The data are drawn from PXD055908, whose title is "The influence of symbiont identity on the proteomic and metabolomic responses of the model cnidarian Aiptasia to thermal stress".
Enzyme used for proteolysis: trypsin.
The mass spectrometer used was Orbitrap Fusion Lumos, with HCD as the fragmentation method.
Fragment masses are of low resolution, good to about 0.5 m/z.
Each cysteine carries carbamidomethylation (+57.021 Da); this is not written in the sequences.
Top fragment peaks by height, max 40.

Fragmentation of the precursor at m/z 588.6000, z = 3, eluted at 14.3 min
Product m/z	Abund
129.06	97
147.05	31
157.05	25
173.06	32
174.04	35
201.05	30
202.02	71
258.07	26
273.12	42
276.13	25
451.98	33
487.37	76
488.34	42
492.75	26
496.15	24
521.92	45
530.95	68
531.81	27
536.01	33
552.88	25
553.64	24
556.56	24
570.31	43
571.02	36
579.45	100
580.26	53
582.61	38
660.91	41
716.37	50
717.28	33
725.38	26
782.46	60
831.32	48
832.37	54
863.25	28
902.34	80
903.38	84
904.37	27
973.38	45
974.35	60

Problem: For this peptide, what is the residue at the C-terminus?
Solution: K, that is, lysine.

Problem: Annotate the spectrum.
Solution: 147.05 y(1) | 276.13 y(2) | 863.25 y(7) | 496.15 y(8)^2+ | 660.91 y(11)^2+ | 782.46 y(13)^2+ | 521.92 y(13)^3+ | 201.05 b(2) | 129.06 y(1)-18 | 173.06 a(2) | 258.07 y(2)-18 or b(5)^2+ | 582.61 prec-18^3+

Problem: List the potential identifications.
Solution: {"AEDKAEEKEEEAEEK": 0.99}

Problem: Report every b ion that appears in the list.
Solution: b2.

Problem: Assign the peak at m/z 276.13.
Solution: m/z 276.13 = y(2); the last 2 residues (EK), charge 1+.

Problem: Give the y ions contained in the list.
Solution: y1, y2, y7, y8, y11 and y13.

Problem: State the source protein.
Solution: Uncharacterized protein (A0A913WU88), residues 261 to 275.